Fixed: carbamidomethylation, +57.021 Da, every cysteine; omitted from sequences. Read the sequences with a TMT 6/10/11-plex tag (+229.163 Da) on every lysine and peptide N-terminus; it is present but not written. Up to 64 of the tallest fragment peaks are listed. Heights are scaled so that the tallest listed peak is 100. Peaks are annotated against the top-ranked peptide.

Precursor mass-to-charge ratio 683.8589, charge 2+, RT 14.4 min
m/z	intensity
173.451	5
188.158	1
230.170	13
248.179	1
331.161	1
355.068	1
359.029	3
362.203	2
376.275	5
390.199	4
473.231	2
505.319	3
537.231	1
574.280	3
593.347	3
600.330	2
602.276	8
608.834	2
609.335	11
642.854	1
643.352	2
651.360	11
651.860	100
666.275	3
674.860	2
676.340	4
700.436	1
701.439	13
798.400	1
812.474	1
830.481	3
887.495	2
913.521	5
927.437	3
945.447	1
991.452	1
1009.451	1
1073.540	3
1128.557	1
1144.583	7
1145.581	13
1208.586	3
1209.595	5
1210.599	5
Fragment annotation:
376.275	y1 +K
505.319	y2 +E
701.439	y4 +PV
830.481	y5 +E
390.199	b1 +C
537.231	b2 +M(ox)
666.275	b3 +E
991.452	b6 +PVE
812.474	y5-H2O
913.521	y6-CH4SO
602.276	b3-CH4SO
798.400	b5-CH4SO
927.437	b6-CH4SO
362.203	a1
651.860	precursor-CH4SO++
674.860	precursor-H2O++
230.170	whole tag
Top hit: CM(ox)EPVEK
Reliability: 0.90
PTMs: oxidation on M2
Chemical formula: C52[13C]8H101N11[15N]2O18S2
Explained intensity: 64%
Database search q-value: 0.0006
Observed mass: 1365.703 Da

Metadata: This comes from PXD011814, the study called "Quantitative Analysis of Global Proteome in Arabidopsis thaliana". The sample material stems from Arabidopsis thaliana. Recorded for this sample: material: seedling. Enzyme: trypsin. Acquisition: HCD on Q Exactive.